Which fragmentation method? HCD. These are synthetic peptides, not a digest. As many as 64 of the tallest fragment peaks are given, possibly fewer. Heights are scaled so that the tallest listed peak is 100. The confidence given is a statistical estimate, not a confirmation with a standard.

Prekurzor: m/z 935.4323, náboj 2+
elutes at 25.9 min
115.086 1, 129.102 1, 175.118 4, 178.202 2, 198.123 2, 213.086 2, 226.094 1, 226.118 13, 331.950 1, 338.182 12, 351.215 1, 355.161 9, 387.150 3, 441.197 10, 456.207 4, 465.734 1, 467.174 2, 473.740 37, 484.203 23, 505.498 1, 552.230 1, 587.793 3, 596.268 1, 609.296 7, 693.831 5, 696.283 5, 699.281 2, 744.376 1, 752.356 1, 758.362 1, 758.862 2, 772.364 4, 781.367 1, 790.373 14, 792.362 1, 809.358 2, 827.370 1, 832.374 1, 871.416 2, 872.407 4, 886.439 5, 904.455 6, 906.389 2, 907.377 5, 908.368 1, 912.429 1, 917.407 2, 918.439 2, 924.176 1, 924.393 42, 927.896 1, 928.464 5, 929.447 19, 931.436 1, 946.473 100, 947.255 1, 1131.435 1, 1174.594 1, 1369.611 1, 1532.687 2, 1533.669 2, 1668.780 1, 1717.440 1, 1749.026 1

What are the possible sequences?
{"PQEEPDLDPPREEYR": "99%"}

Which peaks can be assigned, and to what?
mz,ion
175.118,y1 +R
338.182,y2 +Y
596.268,y4 +EE
946.473,y7 +PPR
473.740,y7^2
1174.594,y9 +LD
587.793,y9^2
693.831,y11^2 +PD
758.362,y12^2 +E
226.118,b2 +PQ
355.161,b3 +E
484.203,b4 +E
696.283,b6 +PD
809.358,b7 +L
924.393,b8 +D
1532.687,b13
928.464,y7-18
929.447,y7-17
467.174,b4-17
906.389,b8-18
907.377,b8-17
198.123,a2
456.207,a4
781.367,a7
213.086,internal PD
351.215,internal PPR
387.150,internal QEE
441.197,internal PDLD
609.296,internal PPREE
772.364,internal PPREEY
758.862,y12^2+i